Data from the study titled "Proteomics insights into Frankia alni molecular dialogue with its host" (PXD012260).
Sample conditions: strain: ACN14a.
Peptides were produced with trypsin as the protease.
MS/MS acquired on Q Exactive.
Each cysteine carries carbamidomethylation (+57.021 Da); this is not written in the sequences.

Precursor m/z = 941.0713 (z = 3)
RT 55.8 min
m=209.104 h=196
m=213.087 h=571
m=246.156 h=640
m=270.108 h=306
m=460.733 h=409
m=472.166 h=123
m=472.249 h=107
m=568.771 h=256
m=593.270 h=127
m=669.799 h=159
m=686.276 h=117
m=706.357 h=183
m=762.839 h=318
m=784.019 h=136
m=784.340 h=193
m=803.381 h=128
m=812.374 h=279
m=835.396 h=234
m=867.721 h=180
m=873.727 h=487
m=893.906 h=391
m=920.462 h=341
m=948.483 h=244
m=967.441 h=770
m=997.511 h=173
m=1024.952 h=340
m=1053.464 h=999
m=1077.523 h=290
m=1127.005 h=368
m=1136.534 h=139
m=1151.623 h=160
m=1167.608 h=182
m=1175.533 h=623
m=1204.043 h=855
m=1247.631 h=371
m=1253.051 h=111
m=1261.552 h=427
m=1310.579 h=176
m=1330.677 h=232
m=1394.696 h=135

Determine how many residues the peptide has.
The peptide is 24 residues long.

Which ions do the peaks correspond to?
213.09 = int(DP), 246.16 = y2, 270.11 = int(PDG), 460.73 = y7^2, 472.17 = b5, 472.25 = y4, 568.77 = y9^2, 669.80 = y11^2, 762.84 = y12^2, 812.37 = y13^2, 893.91 = y14^2, 920.46 = y7, 967.44 = y15^2, 1024.95 = y16^2, 1053.46 = y17^2, 1127.01 = y18^2, 1136.53 = y9, 1175.53 = y19^2, 1204.04 = y20^2, 1261.55 = y21^2

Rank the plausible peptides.
SDPDGPFGDFYVWSDTDERYPEAR (confidence 0.99)

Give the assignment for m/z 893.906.
The identity of the m/z 893.906 peak is y14^2: the last 14 residues (YVWSDTDERYPEAR), charge 2+.

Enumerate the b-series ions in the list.
b5.

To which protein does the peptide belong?
maltose alpha-D-glucosyltransferase (treS, Q0RDE4), residues 169 to 192.

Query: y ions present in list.
y2, y4, y7, y9, y11, y12, y13, y14, y15, y16, y17, y18, y19, y20 and y21.